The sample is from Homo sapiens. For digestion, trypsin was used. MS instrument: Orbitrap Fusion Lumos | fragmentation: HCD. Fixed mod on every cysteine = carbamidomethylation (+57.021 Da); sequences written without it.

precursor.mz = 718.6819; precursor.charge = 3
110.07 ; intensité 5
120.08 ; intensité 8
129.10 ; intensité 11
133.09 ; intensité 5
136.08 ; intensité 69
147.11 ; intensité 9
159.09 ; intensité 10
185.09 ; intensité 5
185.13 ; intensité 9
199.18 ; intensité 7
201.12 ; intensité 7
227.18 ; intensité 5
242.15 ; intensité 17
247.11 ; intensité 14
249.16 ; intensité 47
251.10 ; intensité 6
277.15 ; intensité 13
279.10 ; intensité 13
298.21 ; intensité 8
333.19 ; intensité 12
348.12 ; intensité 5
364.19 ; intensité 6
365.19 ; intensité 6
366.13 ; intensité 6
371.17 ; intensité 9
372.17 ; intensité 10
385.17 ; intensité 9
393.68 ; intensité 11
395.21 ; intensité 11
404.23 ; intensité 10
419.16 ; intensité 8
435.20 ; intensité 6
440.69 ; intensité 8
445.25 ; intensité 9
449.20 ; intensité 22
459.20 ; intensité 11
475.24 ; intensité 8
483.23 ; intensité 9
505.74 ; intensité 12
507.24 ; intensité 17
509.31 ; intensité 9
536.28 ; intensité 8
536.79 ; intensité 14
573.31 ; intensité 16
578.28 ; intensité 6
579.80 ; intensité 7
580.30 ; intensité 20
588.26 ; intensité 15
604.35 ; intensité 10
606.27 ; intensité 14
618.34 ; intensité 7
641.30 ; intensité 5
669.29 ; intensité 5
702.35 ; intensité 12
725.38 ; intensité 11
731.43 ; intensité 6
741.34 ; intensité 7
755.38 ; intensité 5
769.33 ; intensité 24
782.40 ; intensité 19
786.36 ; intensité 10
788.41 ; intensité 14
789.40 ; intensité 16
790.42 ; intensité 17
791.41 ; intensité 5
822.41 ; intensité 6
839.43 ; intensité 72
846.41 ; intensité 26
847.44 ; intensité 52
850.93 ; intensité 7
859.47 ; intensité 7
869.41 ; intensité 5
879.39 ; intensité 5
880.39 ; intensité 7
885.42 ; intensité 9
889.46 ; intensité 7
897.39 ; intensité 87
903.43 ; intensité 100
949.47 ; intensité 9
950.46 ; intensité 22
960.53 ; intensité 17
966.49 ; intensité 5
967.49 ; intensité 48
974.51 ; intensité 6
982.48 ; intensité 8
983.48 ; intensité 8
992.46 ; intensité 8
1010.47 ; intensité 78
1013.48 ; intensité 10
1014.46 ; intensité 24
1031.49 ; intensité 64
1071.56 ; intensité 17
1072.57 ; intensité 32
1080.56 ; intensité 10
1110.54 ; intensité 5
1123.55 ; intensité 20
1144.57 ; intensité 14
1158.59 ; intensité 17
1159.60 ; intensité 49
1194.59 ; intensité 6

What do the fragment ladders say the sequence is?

Precursor at m/z 718.6819 and 3+, hence neutral mass 2153.024 Da.

From a start of water plus a proton (19.018), the y ions read from the C-terminal end:
y1 185.13: +166.11 = R(+10.01)
y2 298.21: +113.08 = L/I
y3 445.25: +147.04 = M(+15.99)
y4 573.31: +128.06 = Q
y5 702.35: +129.04 = E
y7 846.41: +144.06 = a gap that may be G + S (this step gives no order)
y8 903.43: +57.02 = G
y9 1031.49: +128.06 = Q
y10 1144.57: +113.08 = L/I
Last y ion to MH+: 1009.46 = unidentified residues

b ions read from the N-terminal end; the starting point is a proton (1.007):
b? 372.17: +371.16 = unidentified residues
b? 459.20: +87.03 = S
b? 606.27: +147.07 = F
b? 769.33: +163.06 = Y
b? 897.39: +128.06 = Q
b? 1010.47: +113.08 = L/I
b? 1123.55: +113.08 = L/I

Partial sequence: [371.16 Da]SFYQLLQG[144.06 Da]EQM(ox)LR(+10). Read L as L or I.

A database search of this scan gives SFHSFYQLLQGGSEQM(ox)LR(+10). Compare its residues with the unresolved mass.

371.16 = SFH (calculated 371.159)
144.06 = GS (calculated 144.053)
Whole peptide: calculated 2153.024 Da, measured 2153.024.

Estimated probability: 99%
Peaks accounted for:
| m/z | ion |
|---|---|
| 185.13 | y1+ |
| 298.21 | y2+ |
| 445.25 | y3+ |
| 573.31 | y4+ |
| 702.35 | y5+ |
| 846.41 | y7+ |
| 903.43 | y8+ |
| 1031.49 | y9+ |
| 1144.57 | y10+ |
| 372.17 | b3+ |
| 459.20 | b4+ |
| 606.27 | b5+ |
| 769.33 | b6+ |
| 385.17 | b6++ |
| 897.39 | b7+ |
| 449.20 | b7++ |
| 1010.47 | b8+ |
| 505.74 | b8++ |
| 1123.55 | b9+ |
| 509.31 | y4-CH4SO+ |
| 725.38 | y6-CH4SO+ |
| 782.40 | y7-CH4SO+ |
| 885.42 | y8-H2O+ |
| 967.49 | y9-CH4SO+ |
| 1013.48 | y9-H2O+ |
| 1014.46 | y9-NH3+ |
| 507.24 | y9-H2O++ |
| 839.43 | y14-H2O++ |
| 588.26 | b5-H2O+ |
| 879.39 | b7-H2O+ |
| 440.69 | b7-NH3++ |
| 992.46 | b8-H2O+ |
| 578.28 | a5+ |
| 741.34 | a6+ |
| 982.48 | a8+ |
| 199.18 | internal LL-CO |
| 227.18 | internal LL |
| 242.15 | internal QL |
| 110.07 | imm(H) |
| 120.08 | imm(F) |
| 136.08 | imm(Y) |